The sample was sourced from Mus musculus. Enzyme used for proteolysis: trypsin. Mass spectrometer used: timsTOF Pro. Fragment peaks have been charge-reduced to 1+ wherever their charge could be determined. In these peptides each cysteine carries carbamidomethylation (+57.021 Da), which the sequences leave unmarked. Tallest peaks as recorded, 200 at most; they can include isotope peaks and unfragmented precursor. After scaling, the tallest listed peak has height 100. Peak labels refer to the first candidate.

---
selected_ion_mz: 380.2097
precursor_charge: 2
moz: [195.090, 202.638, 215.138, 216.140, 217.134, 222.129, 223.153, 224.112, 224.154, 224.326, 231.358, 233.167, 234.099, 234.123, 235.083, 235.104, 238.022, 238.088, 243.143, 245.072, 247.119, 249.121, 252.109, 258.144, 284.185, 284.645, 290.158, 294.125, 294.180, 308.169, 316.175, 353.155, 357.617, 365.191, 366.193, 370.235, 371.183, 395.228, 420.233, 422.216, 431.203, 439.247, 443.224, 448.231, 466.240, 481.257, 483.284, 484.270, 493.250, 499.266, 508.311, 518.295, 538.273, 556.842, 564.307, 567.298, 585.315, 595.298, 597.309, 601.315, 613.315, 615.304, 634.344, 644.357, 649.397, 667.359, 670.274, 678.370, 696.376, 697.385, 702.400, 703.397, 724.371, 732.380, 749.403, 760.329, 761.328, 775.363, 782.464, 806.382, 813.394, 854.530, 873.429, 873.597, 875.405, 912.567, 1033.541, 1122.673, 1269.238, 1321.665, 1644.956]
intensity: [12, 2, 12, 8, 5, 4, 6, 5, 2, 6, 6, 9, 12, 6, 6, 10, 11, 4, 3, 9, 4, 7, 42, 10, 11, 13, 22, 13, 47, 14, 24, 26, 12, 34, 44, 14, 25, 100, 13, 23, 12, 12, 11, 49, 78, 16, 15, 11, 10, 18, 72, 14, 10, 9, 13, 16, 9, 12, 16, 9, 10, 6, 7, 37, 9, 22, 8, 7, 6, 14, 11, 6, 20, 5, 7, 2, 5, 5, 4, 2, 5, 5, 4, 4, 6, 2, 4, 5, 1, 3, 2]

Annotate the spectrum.
294.180 y2 +FK
395.228 y3 +T
508.311 y4 +I
252.109 b3 +GGH
365.191 b4 +I
466.240 b5 +T
234.099 b3-H2O
448.231 b5-H2O
595.298 b6-H2O
224.112 a3
308.169 internal GHI
499.266 internal HITF

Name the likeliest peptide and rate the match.
GGHITFK (0.99)